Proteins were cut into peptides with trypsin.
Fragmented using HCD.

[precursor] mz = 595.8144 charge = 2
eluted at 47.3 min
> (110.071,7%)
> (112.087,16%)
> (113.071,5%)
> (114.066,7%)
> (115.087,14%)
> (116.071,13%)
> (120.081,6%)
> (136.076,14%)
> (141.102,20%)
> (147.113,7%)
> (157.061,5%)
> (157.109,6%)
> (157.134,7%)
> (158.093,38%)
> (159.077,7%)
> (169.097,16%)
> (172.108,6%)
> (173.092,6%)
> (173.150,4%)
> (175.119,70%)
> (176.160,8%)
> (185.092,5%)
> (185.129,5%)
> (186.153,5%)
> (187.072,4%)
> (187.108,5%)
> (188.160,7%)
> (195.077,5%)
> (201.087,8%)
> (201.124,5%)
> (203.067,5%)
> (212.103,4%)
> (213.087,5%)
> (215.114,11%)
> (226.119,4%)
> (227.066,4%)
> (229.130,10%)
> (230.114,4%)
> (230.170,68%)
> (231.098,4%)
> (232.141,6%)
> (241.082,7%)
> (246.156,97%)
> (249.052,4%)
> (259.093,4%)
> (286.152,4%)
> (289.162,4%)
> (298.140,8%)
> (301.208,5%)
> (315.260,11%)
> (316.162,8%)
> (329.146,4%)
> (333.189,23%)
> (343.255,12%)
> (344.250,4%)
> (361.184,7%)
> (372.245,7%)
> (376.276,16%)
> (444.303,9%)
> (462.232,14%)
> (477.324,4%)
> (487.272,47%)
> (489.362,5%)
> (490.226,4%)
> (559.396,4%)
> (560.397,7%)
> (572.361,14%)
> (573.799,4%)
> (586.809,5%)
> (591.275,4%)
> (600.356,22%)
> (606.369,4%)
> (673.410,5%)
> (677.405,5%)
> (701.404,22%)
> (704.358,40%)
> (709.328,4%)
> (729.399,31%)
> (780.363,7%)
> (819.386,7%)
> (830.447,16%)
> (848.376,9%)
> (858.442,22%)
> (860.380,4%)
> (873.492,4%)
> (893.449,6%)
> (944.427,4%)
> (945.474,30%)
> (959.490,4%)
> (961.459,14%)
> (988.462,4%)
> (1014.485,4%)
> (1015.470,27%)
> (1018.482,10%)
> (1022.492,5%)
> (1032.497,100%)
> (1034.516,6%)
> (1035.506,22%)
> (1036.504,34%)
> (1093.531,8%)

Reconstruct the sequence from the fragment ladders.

The precursor appears at m/z 595.8144 with charge 2+; its neutral mass is 1189.614 Da.

The y ladder begins at 19.018 (water plus a proton) and is read from the C-terminus:
y1 175.119: +156.101 = R
y2 246.156: +71.037 = A
y3 361.184: +115.028 = D
y4 490.226: +129.042 = E
y(n) 848.376: +358.150 = a gap that this step does not resolve
From the last y ion to the intact peptide (MH+): 342.25 = L/I with the terminal +229.16

From the N-terminus, the b series, with one proton (1.007) as its origin:
b1 343.255: +342.248 = L/I with the terminal +229.16
b2 444.303: +101.048 = T
b3 572.361: +128.058 = Q
b4 701.404: +129.043 = E
b5 830.447: +129.043 = E
b6 945.474: +115.027 = D
Mass difference, last b ion to MH+ minus H2O: 227.14 = a gap that may be A + R, or L/I + N, or Q + V (this step gives no order)

With a calculated mass of 1189.614 Da, [+229.1629]-LTQEEDAR is the matched peptide. Telling L from I takes more than these masses.

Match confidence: almost certain, 99%
Identified fragments: 112.087 -> R-NH3 immonium; 157.109 -> y1-H2O; 158.093 -> y1-NH3; 175.119 -> y1; 229.130 -> y2-NH3; 230.170 -> whole tag; 246.156 -> y2; 315.260 -> a1; 343.255 -> b1; 361.184 -> y3; 444.303 -> b2; 490.226 -> y4; 572.361 -> b3; 586.809 -> precursor-H2O++; 673.410 -> a4; 701.404 -> b4; 830.447 -> b5; 848.376 -> y7; 945.474 -> b6